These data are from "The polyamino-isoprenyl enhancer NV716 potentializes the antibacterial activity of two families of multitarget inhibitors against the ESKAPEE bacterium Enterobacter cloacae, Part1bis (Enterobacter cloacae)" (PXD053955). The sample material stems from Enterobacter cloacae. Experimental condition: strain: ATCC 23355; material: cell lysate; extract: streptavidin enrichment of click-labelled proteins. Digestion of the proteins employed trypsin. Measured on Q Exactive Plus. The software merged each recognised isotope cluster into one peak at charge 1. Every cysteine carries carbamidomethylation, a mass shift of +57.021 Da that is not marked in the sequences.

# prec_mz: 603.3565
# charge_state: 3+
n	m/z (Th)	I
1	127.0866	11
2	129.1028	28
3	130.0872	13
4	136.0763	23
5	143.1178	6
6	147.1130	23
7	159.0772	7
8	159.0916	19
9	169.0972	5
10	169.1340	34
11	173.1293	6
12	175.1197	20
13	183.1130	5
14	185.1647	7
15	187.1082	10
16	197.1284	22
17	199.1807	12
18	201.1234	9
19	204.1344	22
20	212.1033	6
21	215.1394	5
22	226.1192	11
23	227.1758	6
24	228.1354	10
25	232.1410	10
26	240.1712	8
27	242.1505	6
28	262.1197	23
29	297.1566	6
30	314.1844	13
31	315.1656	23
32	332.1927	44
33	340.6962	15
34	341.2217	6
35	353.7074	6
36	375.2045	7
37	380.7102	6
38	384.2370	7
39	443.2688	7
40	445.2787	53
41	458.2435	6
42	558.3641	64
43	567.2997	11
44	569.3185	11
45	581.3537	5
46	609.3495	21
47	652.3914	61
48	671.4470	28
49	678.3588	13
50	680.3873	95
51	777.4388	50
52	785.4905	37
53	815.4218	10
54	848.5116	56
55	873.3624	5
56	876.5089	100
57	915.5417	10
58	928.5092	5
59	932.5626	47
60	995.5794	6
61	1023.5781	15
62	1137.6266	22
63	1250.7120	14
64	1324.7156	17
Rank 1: LNRPQAPVFNLLLQGK, firm, 99%
Modifications: none
Formula: C83H138N24O21
Theoretical neutral mass: 1807.0468 Da
Backbone bonds with an ion: 13 of 15
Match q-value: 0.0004
Neutral mass: 1807.048 Da
Assignments:
147.1130 → y(1)
204.1344 → y(2)
332.1927 → y(3)
445.2787 → y(4)
558.3641 → y(5)
671.4470 → y(6)
785.4905 → y(7)
932.5626 → y(8)
228.1354 → b(2)
384.2370 → b(3)
609.3495 → b(5)
680.3873 → b(6)
340.6962 → b(6)²⁺
777.4388 → b(7)
876.5089 → b(8)
1023.5781 → b(9)
1137.6266 → b(10)
569.3185 → b(10)²⁺
1250.7120 → b(11)
129.1028 → y(1)-H2O
130.0872 → y(1)-NH3
187.1082 → y(2)-NH3
314.1844 → y(3)-H2O
315.1656 → y(3)-NH3
915.5417 → y(8)-NH3
232.1410 → b(4)-H2O²⁺
380.7102 → b(7)-NH3²⁺
581.3537 → a(5)
652.3914 → a(6)
848.5116 → a(8)
995.5794 → a(9)
169.0972 → internal-AP
169.1340 → internal-PV-CO
197.1284 → internal-PV
199.1807 → internal-LL-CO
226.1192 → internal-PQ
227.1758 → internal-LL
242.1505 → internal-LQ
262.1197 → internal-FN
297.1566 → internal-PQA
341.2217 → internal-NLL
375.2045 → internal-FNL
458.2435 → internal-PVFN